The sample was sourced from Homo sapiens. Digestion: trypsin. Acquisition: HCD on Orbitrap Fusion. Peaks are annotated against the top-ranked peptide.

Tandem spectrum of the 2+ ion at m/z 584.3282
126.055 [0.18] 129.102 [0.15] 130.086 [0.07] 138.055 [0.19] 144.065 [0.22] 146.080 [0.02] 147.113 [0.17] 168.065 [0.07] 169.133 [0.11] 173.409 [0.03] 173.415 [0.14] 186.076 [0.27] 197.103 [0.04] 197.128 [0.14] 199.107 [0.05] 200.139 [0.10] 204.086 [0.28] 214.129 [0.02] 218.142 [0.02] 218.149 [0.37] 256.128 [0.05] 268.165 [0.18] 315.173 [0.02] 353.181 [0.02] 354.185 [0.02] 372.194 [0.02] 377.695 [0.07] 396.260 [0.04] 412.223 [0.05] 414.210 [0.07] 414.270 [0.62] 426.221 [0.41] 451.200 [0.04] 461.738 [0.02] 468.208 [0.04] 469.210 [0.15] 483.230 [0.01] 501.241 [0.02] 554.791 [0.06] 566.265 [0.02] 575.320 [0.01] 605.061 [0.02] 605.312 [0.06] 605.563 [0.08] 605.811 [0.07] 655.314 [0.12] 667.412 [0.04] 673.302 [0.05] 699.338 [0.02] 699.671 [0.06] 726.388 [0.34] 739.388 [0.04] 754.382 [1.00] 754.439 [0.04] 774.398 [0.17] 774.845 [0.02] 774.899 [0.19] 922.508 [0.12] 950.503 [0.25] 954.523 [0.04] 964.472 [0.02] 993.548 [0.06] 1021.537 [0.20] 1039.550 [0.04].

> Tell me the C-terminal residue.
K (lysine).

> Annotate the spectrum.
147.11 (y1 +K) | 218.15 (y2 +A) | 414.27 (y4 +PV) | 667.41 (y7 +PGV) | 754.44 (y8 +S) | 954.52 (y10 +AE) | 214.13 (b2 +GR) | 414.21 (b4 +AE) | 501.24 (b5 +S) | 655.31 (b7 +PG) | 754.38 (b8 +V) | 377.70 (b8^2+) | 426.22 (b9^2+ +P) | 950.50 (b10 +V) | 1021.54 (b11 +A) | 129.10 (y1-H2O) | 130.09 (y1-NH3) | 200.14 (y2-H2O) | 396.26 (y4-H2O) | 197.10 (b2-NH3) | 483.23 (b5-H2O) | 726.39 (a8) | 922.51 (a10) | 993.55 (a11) | 575.32 (precursor-H2O^2+) | 169.13 (int VP-CO) | 197.13 (int VP) | 268.17 (int PVA)

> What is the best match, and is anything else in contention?
GRAESPGVPVAK (prob. 0.99)

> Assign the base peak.
The peak at m/z 754.382 comes from b8, that is, the first 8 residues (GRAESPGV), charge 1+.

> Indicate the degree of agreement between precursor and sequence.
Taking 584.3277 as the calculated m/z, the error equals +0.9 ppm.